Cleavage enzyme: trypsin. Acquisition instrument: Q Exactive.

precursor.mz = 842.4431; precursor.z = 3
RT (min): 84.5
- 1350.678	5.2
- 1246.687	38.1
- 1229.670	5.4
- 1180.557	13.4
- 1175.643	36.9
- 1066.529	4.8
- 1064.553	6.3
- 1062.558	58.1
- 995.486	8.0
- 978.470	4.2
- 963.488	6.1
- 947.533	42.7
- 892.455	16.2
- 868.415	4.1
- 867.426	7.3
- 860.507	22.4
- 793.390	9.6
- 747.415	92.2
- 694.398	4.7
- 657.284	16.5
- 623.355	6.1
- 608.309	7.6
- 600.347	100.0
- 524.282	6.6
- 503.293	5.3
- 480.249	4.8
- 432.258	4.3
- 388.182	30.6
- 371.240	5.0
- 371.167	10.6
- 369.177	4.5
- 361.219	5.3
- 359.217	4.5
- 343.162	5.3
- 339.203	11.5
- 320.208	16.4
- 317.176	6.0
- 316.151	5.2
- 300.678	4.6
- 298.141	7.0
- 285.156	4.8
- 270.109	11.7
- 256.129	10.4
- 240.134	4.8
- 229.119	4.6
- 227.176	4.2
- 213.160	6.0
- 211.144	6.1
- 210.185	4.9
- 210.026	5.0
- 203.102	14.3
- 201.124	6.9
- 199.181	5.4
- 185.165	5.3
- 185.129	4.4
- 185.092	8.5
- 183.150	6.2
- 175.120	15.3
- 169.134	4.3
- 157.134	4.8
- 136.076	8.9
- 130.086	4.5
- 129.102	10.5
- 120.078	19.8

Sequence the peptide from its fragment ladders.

Precursor at m/z 842.4431 and 3+, hence neutral mass 2524.307 Da.

With water plus a proton (19.018) as the starting point, the y ladder from the C-terminus reads:
y1 175.120: +156.102 = R
y? 361.219: +186.099 = tentatively W, or S + V, order unknown
y? 432.258: +71.039 = A
y? 503.293: +71.035 = A
y? 600.347: +97.054 = P
y? 747.415: +147.068 = F
y? 860.507: +113.092 = L/I
y? 947.533: +87.026 = S
y? 1062.558: +115.025 = D
y? 1175.643: +113.085 = L/I
y? 1246.687: +71.044 = A
From the end of the y ladder to the whole peptide (MH+): 1278.63 = a stretch of undetermined residues

Reading from the N-terminal end, the b series starts at a proton (1.007):
b2 203.102: +202.095 = tentatively A + M, or C + V, or T + T, order unknown
b4 388.182: +185.080 = tentatively A + N, or G + Q, order unknown
b? 657.284: +269.102 = a stretch of undetermined residues
b? 867.426: +210.142 = tentatively L/I + P, order unknown
b? 995.486: +128.060 = Q
b? 1066.529: +71.043 = A
b? 1180.557: +114.028 = N
b? 1350.678: +170.121 = tentatively A + V, or G + L/I, order unknown

Joining the ladders at b 1180.557 and y 1246.687: 99.08 = V

Reading, N- to C-terminus: {202.095}{185.080}{269.102}{210.142}QANVALDSLFPAA{186.099}R (unresolved stretches are given as masses). I and L are not distinguished.

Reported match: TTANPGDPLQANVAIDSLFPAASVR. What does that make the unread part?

- TT: calculated 202.095, observed 202.095
- AN: calculated 185.080, observed 185.080
- PGD: calculated 269.101, observed 269.102
- PL: calculated 210.137, observed 210.142
- SV: calculated 186.100, observed 186.099
Calculated mass 2524.292 Da; observed 2524.307 Da.

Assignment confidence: 99%
Matched peaks: 120.078 (F immonium), 157.134 (int(AI-28)), 175.120 (y1), 183.150 (int(PL-28)), 185.092 (b2-18), 185.129 (int(AI)), 201.124 (int(SL)), 203.102 (b2), 211.144 (int(PL)), 229.119 (int(ID)), 240.134 (int(PAA)), 256.129 (b3-18), 270.109 (int(PGD)), 285.156 (int(ANV)), 298.141 (int(IDS-18)), 300.678 (y6^2), 316.151 (int(IDS)), 339.203 (int(PLQ)), 361.219 (y3), 388.182 (b4), 432.258 (y4), 480.249 (int(PGDPL)), 503.293 (y5), 524.282 (int(PLQAN)), 600.347 (y6), 608.309 (int(PGDPLQ)), 623.355 (int(PLQANV)), 657.284 (b7), 747.415 (y7), 860.507 (y8), 867.426 (b9), 947.533 (y9), 978.470 (b10-17), 995.486 (b10), 1062.558 (y10), 1066.529 (b11), 1175.643 (y11), 1180.557 (b12), 1229.670 (y12-17), 1246.687 (y12), 1350.678 (b14)